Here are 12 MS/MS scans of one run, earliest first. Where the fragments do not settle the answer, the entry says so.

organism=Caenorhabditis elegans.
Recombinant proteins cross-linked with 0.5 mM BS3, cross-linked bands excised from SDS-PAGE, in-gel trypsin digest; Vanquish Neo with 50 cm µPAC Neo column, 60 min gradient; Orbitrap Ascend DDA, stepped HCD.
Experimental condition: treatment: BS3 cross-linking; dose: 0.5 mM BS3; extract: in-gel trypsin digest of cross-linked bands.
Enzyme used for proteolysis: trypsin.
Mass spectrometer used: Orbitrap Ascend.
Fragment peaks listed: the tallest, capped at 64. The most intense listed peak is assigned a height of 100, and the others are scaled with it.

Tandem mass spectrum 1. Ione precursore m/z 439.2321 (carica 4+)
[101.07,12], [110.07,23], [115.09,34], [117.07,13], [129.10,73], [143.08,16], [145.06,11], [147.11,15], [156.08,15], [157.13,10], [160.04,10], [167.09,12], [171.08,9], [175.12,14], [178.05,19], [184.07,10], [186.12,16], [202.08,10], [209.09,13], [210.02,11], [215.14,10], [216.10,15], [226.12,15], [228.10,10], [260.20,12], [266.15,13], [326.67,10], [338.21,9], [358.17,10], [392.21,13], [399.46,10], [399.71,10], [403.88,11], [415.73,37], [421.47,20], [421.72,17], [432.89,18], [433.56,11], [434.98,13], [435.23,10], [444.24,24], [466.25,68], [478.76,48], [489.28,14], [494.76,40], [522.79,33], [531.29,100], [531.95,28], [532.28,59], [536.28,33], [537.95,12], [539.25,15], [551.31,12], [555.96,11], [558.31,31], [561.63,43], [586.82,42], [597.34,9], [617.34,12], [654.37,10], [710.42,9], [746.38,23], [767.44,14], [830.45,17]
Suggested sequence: AAQEK[Carbamidomethyl]HNHALEAHLK
Confidence: doubtful
Alternatives: AAQEKHNH[Carbamidomethyl]ALEAHLK [doubtful]; AAQEKH[Carbamidomethyl]NHALEAHLK [doubtful]; AAQEKHNHALEAH[Carbamidomethyl]LK [doubtful]
The fragments leave the site open.
Ions assigned under the best match:
m/z 101.07: imm. Q
m/z 110.07: imm. H
m/z 115.09: a2
m/z 129.10: y1-H2O
m/z 143.08: b2
m/z 147.11: y1
m/z 260.20: y2
m/z 421.47: y14^4
m/z 421.72: y14^4 M+1
m/z 434.98: precursor-NH3^4
m/z 435.23: precursor-NH3^4 M+1
m/z 537.95: y13^3
m/z 561.63: y14^3
m/z 597.34: y5
m/z 710.42: y6

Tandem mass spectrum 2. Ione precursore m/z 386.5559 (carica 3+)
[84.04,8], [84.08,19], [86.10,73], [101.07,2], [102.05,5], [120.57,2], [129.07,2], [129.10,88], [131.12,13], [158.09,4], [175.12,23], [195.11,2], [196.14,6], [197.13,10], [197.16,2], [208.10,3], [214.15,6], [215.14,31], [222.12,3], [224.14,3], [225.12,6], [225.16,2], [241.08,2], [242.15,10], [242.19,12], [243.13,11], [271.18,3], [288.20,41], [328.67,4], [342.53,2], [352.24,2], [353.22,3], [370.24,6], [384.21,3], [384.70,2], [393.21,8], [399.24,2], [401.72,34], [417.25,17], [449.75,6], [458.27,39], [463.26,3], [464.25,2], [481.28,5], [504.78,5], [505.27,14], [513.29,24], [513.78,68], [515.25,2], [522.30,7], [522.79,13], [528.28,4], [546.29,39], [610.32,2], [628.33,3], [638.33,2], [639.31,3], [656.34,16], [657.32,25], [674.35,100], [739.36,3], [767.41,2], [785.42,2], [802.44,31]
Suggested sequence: LQ[Deamidated]LKQEEIR
Confidence: fairly confident
Alternatives: LQLKQEEIR with an M+1 precursor [doubtful]
A deamidated peptide is hard to tell from a heavier isotope of the unmodified one.
Precursor mass error: +0.6 ppm; Cleavages seen: 8 of 8; From protein: Chromosome condensation protein dpy-27 (dpy-27, P48996)
Ions assigned under the best match:
m/z 84.04: imm. E-H2O
m/z 84.08: imm. K-NH3
m/z 86.10: imm. L/I
m/z 101.07: imm. Q
m/z 102.05: imm. E
m/z 158.09: y1-NH3
m/z 175.12: y1
m/z 215.14: a2
m/z 225.12: b2-H2O
m/z 242.19: internal LK
m/z 243.13: b2
m/z 271.18: y2-NH3
m/z 288.20: y2
m/z 328.67: y5-H2O^2
m/z 370.24: internal LKQ
m/z 393.21: y6-NH3^2
m/z 399.24: y3-H2O
m/z 401.72: y6^2
m/z 417.25: y3
m/z 449.75: y7-NH3^2
m/z 458.27: y7^2
m/z 513.78: y8-H2O^2
m/z 515.25: internal KQEE
m/z 522.79: y8^2
m/z 528.28: y4-H2O
m/z 546.29: y4
m/z 656.34: y5-H2O
m/z 657.32: y5-NH3
m/z 674.35: y5
m/z 785.42: y6-NH3
m/z 802.44: y6

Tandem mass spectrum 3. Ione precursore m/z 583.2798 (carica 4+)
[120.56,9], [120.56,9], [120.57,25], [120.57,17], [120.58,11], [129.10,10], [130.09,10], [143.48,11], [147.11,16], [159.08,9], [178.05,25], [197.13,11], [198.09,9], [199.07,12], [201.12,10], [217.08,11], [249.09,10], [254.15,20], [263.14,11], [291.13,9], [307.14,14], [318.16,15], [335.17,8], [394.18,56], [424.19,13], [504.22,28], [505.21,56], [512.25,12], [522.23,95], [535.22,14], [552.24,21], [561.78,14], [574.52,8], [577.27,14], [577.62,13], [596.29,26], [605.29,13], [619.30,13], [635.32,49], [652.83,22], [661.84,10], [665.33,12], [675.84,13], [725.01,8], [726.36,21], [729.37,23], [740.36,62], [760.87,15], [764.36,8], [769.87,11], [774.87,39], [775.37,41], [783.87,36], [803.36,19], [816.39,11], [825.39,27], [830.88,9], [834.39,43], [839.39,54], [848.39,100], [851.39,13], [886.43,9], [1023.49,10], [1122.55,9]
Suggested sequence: GTIANDKGEHVS[Formyl]IESEIQSC[Carbamidomethyl]K
Confidence: fairly confident
Precursor mass error: +1.9 ppm; Cleavages seen: 13 of 20; From protein: Mitotic chromosome and X-chromosome-associated protein mix-1 (mix-1, Q09591)
Ions assigned:
m/z 129.10: y1-H2O
m/z 130.09: y1-NH3
m/z 147.11: y1
m/z 159.08: b2
m/z 199.07: internal ES-H2O
m/z 217.08: internal ES
m/z 254.15: b3-H2O
m/z 307.14: y2
m/z 318.16: y5^2
m/z 394.18: y3
m/z 504.22: y4-H2O
m/z 505.21: y4-NH3
m/z 512.25: b10^2
m/z 522.23: y4
m/z 561.78: b11^2
m/z 619.30: b12^2
m/z 635.32: y5
m/z 675.84: b13^2
m/z 740.36: b14^2
m/z 764.36: y6
m/z 774.87: b15-H2O^2
m/z 775.37: b15-H2O^2 M+1
m/z 783.87: b15^2
m/z 839.39: b16-H2O^2
m/z 848.39: b16^2
m/z 851.39: y7
m/z 886.43: b9
m/z 1023.49: b10
m/z 1122.55: b11

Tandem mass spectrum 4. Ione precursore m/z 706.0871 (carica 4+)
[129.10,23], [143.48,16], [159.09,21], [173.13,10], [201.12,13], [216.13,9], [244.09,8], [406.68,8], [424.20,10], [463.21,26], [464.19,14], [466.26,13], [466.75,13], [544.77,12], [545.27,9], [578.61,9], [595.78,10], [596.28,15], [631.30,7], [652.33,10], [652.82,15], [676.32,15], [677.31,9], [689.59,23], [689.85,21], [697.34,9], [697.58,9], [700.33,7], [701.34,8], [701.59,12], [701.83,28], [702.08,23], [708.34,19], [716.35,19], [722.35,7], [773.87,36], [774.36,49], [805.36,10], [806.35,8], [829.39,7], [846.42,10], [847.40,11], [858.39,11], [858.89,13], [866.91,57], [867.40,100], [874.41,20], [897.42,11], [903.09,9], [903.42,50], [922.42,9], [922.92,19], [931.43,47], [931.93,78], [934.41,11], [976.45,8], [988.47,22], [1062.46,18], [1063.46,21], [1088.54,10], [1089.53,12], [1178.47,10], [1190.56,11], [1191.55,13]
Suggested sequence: ISKQN[Deamidated]M[Oxidation]QLEWDQLKEQENVC[Carbamidomethyl]QR
Confidence: tentative
Alternatives: ISKQNM[Oxidation]Q[Deamidated]LEWDQLKEQENVC[Carbamidomethyl]QR [doubtful]; ISKQ[Deamidated]NM[Oxidation]QLEWDQLKEQENVC[Carbamidomethyl]QR [doubtful]
The fragments leave the site open.
From protein: Chromosome condensation protein dpy-27 (dpy-27, P48996)
Ions assigned under the best match:
m/z 159.09: imm. W
m/z 173.13: a2
m/z 201.12: b2
m/z 216.13: internal SK
m/z 244.09: internal QN[Deamidated]
m/z 424.20: b7^2
m/z 463.21: y3
m/z 545.27: b9^2
m/z 595.78: y9^2
m/z 652.33: y10^2
m/z 676.32: y5
m/z 701.34: b6-H2O
m/z 701.59: precursor-H2O^4
m/z 701.83: precursor-NH3^4
m/z 702.08: precursor-NH3^4 M+1
m/z 716.35: y11^2
m/z 773.87: y12^2
m/z 774.36: y12^2 M+1
m/z 805.36: y6
m/z 829.39: b7-H2O
m/z 847.40: b7
m/z 858.39: y13-NH3^2
m/z 858.89: y13-NH3^2 M+1
m/z 866.91: y13^2
m/z 867.40: y13^2 M+1
m/z 874.41: y20^3
m/z 903.42: y21^3
m/z 922.42: y14-H2O^2
m/z 922.92: y14-NH3^2
m/z 931.43: y14^2
m/z 931.93: y14^2 M+1
m/z 1062.46: y8
m/z 1063.46: y8 M+1
m/z 1089.53: b9
m/z 1190.56: y9

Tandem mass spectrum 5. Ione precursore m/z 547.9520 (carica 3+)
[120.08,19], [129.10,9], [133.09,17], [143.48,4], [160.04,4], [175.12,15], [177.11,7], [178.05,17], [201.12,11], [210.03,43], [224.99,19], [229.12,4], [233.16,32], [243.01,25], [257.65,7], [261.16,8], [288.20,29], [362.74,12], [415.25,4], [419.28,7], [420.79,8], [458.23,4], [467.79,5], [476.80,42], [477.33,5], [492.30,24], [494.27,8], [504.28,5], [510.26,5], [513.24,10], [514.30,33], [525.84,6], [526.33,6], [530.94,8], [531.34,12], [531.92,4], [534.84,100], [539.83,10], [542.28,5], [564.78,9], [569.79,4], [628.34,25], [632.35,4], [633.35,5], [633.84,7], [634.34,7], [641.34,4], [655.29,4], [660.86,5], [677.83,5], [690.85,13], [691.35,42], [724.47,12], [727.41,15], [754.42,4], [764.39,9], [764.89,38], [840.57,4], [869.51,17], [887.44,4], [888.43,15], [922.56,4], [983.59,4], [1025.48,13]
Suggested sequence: no confident match

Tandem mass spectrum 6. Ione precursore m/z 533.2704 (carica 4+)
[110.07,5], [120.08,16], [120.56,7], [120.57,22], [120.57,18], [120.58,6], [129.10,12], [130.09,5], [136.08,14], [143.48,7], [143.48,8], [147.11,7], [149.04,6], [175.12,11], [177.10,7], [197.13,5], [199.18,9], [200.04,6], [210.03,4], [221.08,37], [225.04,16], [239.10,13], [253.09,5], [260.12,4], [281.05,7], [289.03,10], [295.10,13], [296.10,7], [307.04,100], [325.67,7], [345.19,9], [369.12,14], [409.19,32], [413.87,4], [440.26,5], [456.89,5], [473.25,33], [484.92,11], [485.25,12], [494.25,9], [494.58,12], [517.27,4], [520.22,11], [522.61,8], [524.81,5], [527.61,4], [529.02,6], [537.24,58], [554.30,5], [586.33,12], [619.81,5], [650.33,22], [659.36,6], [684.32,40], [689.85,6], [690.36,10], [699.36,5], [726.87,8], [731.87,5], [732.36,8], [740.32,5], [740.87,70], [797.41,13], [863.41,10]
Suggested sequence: HDDLEKK[Carbamidomethyl]LSDELLQSM[Oxidation]R
Confidence: doubtful
Alternatives: HDDLEK[Carbamidomethyl]KLSDELLQSM[Oxidation]R [doubtful]; HDDLEKKLSD[Carbamidomethyl]ELLQSM[Oxidation]R [doubtful]
The fragments leave the site open.
Ions assigned under the best match:
m/z 110.07: imm. H
m/z 175.12: y1
m/z 253.09: b2
m/z 260.12: y4-H2O^2
m/z 325.67: y5^2
m/z 345.19: y3-CH4SO
m/z 409.19: y3
m/z 473.25: y4-CH4SO
m/z 494.25: b12^3
m/z 494.58: b12^3 M+1
m/z 520.22: y4-NH3
m/z 537.24: y4
m/z 586.33: y5-CH4SO
m/z 619.81: b10^2
m/z 650.33: y5
m/z 684.32: b11^2
m/z 731.87: b12-H2O^2
m/z 732.36: b12-NH3^2
m/z 740.87: b12^2
m/z 797.41: b13^2

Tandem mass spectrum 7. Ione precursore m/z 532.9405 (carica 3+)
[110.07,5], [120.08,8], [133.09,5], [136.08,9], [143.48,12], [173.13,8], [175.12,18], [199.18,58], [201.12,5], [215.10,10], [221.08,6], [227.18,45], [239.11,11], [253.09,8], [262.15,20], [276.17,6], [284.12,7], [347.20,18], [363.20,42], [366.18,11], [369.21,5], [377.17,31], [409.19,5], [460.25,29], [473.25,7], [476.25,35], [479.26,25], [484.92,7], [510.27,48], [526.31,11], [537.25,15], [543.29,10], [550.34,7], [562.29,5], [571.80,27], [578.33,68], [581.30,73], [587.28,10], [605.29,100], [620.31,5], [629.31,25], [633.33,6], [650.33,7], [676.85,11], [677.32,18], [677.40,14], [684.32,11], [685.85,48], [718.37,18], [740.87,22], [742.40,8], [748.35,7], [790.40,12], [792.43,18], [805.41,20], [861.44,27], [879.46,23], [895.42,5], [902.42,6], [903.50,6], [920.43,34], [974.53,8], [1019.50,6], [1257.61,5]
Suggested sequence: HDILVVDSLEEATR
Confidence: fairly confident
Precursor mass error: -9.9 ppm; Cleavages seen: 12 of 13; From protein: Chromosome condensation protein dpy-27 (dpy-27, P48996)
Ions assigned:
m/z 110.07: imm. H
m/z 175.12: y1
m/z 253.09: b2
m/z 276.17: y2
m/z 347.20: y3
m/z 366.18: b3
m/z 476.25: y4
m/z 479.26: b4
m/z 550.34: a5
m/z 578.33: b5
m/z 587.28: y5-H2O
m/z 605.29: y5
m/z 677.40: b6
m/z 718.37: y6
m/z 792.43: b7
m/z 805.41: y7
m/z 861.44: b8-H2O
m/z 879.46: b8
m/z 902.42: y8-H2O
m/z 920.43: y8
m/z 974.53: b9-H2O
m/z 1019.50: y9

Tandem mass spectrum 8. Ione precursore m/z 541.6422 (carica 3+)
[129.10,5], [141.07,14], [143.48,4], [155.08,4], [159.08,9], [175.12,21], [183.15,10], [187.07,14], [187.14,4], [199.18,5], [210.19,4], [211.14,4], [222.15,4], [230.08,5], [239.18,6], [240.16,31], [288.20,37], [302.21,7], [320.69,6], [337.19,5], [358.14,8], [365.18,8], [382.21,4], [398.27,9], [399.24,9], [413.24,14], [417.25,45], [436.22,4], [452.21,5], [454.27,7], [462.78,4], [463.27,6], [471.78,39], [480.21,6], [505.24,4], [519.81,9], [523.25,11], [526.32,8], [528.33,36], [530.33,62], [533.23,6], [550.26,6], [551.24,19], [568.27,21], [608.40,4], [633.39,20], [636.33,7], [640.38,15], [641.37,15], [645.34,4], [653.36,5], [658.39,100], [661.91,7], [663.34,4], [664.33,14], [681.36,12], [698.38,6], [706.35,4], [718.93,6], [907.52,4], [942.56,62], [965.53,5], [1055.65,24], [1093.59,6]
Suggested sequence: ADNGPIIK[Formyl]QLEIRK
Confidence: doubtful
Alternatives: ADNGPIIKQLEIRK[Formyl] [doubtful]
The fragments leave the site open.
Ions assigned under the best match:
m/z 129.10: y1-H2O
m/z 159.08: a2
m/z 187.07: b2
m/z 358.14: b4
m/z 382.21: internal NGPI
m/z 399.24: internal EIR
m/z 462.78: y7-H2O^2
m/z 463.27: y7-NH3^2
m/z 471.78: y7^2
m/z 519.81: y8-NH3^2
m/z 528.33: y8^2
m/z 550.26: b6-H2O
m/z 551.24: b6-NH3
m/z 568.27: b6
m/z 633.39: y10^2
m/z 653.36: a7
m/z 661.91: y11^2
m/z 663.34: b7-H2O
m/z 664.33: b7-NH3
m/z 681.36: b7
m/z 718.93: y12^2
m/z 942.56: y7
m/z 1055.65: y8

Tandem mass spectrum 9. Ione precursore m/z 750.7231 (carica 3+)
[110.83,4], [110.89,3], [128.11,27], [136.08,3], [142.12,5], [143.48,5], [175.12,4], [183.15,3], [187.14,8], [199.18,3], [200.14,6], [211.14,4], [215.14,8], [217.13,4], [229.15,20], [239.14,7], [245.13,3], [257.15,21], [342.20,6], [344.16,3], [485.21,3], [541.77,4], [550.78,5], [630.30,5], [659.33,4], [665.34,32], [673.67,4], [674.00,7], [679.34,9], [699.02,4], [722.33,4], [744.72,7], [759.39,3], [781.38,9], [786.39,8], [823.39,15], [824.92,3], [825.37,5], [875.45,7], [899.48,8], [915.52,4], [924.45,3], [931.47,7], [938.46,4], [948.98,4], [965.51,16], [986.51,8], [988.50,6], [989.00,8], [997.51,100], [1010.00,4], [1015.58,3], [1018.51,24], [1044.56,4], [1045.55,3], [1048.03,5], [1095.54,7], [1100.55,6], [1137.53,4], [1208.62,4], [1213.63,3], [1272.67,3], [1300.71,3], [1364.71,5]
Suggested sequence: unidentified

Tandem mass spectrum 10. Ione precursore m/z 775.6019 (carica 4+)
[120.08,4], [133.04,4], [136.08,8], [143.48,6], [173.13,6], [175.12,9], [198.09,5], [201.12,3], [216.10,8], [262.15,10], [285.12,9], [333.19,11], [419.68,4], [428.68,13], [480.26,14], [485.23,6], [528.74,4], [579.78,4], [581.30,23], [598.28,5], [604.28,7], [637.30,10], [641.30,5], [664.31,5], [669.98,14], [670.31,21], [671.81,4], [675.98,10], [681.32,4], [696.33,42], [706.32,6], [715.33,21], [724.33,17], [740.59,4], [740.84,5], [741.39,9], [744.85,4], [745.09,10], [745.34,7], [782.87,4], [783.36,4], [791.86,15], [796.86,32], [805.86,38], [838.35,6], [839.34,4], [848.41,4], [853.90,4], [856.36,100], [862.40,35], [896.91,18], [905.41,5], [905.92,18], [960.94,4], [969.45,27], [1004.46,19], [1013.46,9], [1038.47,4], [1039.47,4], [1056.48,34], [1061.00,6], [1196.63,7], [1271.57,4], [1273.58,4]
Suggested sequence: [Carbamidomethyl]-M[Oxidation]STLHALADMFSSSYLSQSLC[Carbamidomethyl]DTFASR
Confidence: doubtful
Alternatives: M[Oxidation]STLH[Carbamidomethyl]ALADMFSSSYLSQSLC[Carbamidomethyl]DTFASR [doubtful]; MSTLHALAD[Carbamidomethyl]M[Oxidation]FSSSYLSQSLC[Carbamidomethyl]DTFASR [doubtful]
The fragments leave the site open.
Ions assigned under the best match:
m/z 120.08: imm. F
m/z 133.04: imm. C(cam)
m/z 136.08: imm. Y
m/z 173.13: internal LS-CO
m/z 175.12: y1
m/z 198.09: internal SQ-H2O
m/z 201.12: internal LS
m/z 216.10: internal SQ
m/z 262.15: y2
m/z 333.19: y3
m/z 419.68: y7-H2O^2
m/z 428.68: y7^2
m/z 480.26: y4
m/z 485.23: y8^2
m/z 528.74: y9^2
m/z 581.30: y5
m/z 696.33: y6
m/z 838.35: y7-H2O
m/z 839.34: y7-NH3
m/z 856.36: y7
m/z 969.45: y8
m/z 1038.47: y9-H2O
m/z 1039.47: y9-H2O M+1
m/z 1056.48: y9
m/z 1271.57: y11
m/z 1273.58: b11-H2O

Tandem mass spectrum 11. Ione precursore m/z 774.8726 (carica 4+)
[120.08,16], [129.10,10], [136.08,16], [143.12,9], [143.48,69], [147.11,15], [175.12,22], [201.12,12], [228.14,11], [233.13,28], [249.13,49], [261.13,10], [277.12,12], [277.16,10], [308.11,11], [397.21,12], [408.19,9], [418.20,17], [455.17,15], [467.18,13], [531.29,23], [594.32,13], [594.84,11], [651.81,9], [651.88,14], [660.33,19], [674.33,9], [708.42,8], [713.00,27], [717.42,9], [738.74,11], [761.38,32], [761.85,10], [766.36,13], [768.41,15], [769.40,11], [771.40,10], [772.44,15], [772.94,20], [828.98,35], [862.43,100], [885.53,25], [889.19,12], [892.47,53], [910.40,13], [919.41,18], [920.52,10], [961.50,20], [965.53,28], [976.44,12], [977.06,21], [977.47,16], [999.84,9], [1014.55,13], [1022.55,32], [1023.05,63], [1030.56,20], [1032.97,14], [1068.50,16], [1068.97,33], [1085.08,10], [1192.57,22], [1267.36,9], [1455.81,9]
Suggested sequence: GTLQTM[Dioxidation]MAENIRDNTELNAVTTELQDR
Confidence: doubtful
Alternatives: GTLQTMM[Dioxidation]AENIRDNTELNAVTTELQDR [doubtful]
The fragments leave the site open.
Ions assigned under the best match:
m/z 175.12: y1
m/z 418.20: y3
m/z 531.29: y4
m/z 660.33: y5
m/z 761.38: y6
m/z 862.43: y7
m/z 910.40: b16-H2O^2
m/z 919.41: b16^2
m/z 961.50: y8
m/z 1032.97: b18^2
m/z 1068.50: b19^2

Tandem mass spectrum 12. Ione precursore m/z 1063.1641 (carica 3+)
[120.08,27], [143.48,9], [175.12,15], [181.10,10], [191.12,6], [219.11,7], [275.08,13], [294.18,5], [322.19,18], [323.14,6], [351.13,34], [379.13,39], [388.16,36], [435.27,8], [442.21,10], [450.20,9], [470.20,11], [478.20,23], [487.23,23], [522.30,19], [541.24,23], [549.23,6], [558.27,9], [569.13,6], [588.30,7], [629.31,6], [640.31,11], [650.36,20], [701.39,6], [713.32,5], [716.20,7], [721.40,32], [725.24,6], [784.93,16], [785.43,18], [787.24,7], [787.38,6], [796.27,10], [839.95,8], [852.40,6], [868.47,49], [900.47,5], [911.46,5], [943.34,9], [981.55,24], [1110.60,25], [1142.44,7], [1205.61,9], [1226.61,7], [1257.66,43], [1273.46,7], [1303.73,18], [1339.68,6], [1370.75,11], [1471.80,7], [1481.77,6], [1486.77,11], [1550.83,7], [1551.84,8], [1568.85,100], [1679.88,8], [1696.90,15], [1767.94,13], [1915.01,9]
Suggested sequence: C[Trioxidation]NLVAAC[Carbamidomethyl]C[Carbamidomethyl]DFAFAQPTLFELFAQSLFR
Confidence: fairly confident
Precursor mass error: +2.9 ppm; Cleavages seen: 19 of 26; From protein: Condensin complex subunit 1 (dpy-28, Q9U2M1)
Ions assigned:
m/z 120.08: imm. F
m/z 175.12: y1
m/z 191.12: internal FA-CO
m/z 219.11: internal FA
m/z 322.19: y2
m/z 351.13: a3
m/z 379.13: b3
m/z 435.27: y3
m/z 450.20: a4
m/z 478.20: b4
m/z 522.30: y4
m/z 549.23: b5
m/z 588.30: internal PTLFE
m/z 650.36: y5
m/z 701.39: internal PTLFEL
m/z 721.40: y6
m/z 784.93: y13^2
m/z 785.43: y13^2 M+1
m/z 839.95: y14-H2O^2
m/z 868.47: y7
m/z 981.55: y8
m/z 1110.60: y9
m/z 1257.66: y10
m/z 1273.46: b11
m/z 1370.75: y11
m/z 1471.80: y12
m/z 1550.83: y13-H2O
m/z 1551.84: y13-H2O M+1
m/z 1568.85: y13
m/z 1679.88: y14-NH3
m/z 1696.90: y14
m/z 1767.94: y15
m/z 1915.01: y16